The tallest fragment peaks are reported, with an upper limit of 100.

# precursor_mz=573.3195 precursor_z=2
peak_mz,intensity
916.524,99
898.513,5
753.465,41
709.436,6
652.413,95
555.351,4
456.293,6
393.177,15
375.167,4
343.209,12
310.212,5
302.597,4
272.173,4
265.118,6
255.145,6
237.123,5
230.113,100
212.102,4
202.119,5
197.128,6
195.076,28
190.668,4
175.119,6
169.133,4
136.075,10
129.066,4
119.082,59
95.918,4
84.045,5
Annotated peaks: 175.12 = y1 +R; 272.17 = y2 +P; 343.21 = y3 +A; 456.29 = y4 +I; 652.41 = y6 +PV; 753.47 = y7 +T; 916.52 = y8 +Y; 230.11 = b2 +TQ; 393.18 = b3 +Y; 255.15 = y2-NH3; 898.51 = y8-H2O; 212.10 = b2-H2O; 375.17 = b3-H2O; 202.12 = a2; 169.13 = int PV-CO; 197.13 = int PV; 237.12 = int YT-CO; 265.12 = int YT; 310.21 = int PVI; 84.05 = immonium Q-NH3; 136.08 = immonium Y
Hits: {"TQYTPVIAPR": "secure"}
Bonds covered: 7 of 9
Neutral mass: 1144.624 Da

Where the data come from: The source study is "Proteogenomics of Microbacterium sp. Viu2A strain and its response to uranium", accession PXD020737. Species: Microbacterium sp. Proteins separated briefly by SDS-PAGE, excised as polyacrylamide bands, trypsin-digested; peptides analysed by nanoLC-MS/MS on a Q Exactive HF with a 180-min gradient. The sample: strain: Viu2A. Proteins were proteolysed with trypsin. Instrument | Q Exactive HF.